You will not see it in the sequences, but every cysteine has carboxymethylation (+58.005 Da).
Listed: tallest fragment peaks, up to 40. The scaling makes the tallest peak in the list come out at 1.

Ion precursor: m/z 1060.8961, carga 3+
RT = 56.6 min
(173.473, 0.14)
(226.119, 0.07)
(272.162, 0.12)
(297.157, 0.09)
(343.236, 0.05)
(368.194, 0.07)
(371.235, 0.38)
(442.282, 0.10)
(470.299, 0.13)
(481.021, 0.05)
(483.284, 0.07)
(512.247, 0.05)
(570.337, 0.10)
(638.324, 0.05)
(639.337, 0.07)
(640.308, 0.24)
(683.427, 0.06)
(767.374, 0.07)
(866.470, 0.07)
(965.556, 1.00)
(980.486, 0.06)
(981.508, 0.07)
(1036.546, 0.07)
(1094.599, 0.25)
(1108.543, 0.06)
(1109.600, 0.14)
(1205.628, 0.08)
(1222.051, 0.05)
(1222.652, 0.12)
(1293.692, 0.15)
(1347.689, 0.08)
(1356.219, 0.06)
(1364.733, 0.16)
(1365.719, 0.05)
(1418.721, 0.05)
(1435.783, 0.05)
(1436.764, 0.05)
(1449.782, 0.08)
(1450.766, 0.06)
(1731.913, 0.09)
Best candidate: TAVVVPQSQAQPATAPQAAAAQEPGQIQAPVR
Match probability: 0.90
Monoisotopic mass: 3179.6687 Da
Error: -0.7 ppm
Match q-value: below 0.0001
Protein match: AP2-associated protein kinase 1 (Aak1, Q3UHJ0)
Protein positions: 565-596
Species: Mus musculus
Observed mass: 3179.666 Da
Order not fixed by the main ion series: T1-V3, P6-Q11, P12-A15, P16-A18, P24-Q26, A29-R32
Annotated peaks: 226.119 int PQ, 272.162 b(3), 297.157 int AQP, 343.236 a(4), 368.194 int AQPA, 371.235 b(4), 442.282 y(4), 470.299 b(5), 483.284 y(9)^2+, 512.247 int PQSQA, 570.337 y(5), 640.308 int PQSQAQ, 683.427 y(6), 866.470 y(17)^2+, 965.556 y(9), 1036.546 y(21)^2+, 1094.599 y(10), 1109.600 b(11), 1205.628 y(11)-NH3, 1222.652 y(11), 1293.692 y(12), 1347.689 y(13)-NH3, 1356.219 y(27)^2+, 1364.733 y(13), 1418.721 y(14)-NH3, 1435.783 y(14), 1449.782 b(15), 1731.913 y(17)

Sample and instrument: The sample material stems from Mus musculus. Proteomes of naive CD4+ T cells from eIF4E-BP1/2 double knockout and wild type mice are compared before and after 48 h TCR stimulation. The design tests the effect of loss of the eIF4E-binding proteins and of T cell stimulation. Experimental condition: material: CD4+ T cells. Digested with trypsin. Mass spectrometer used: Orbitrap Fusion.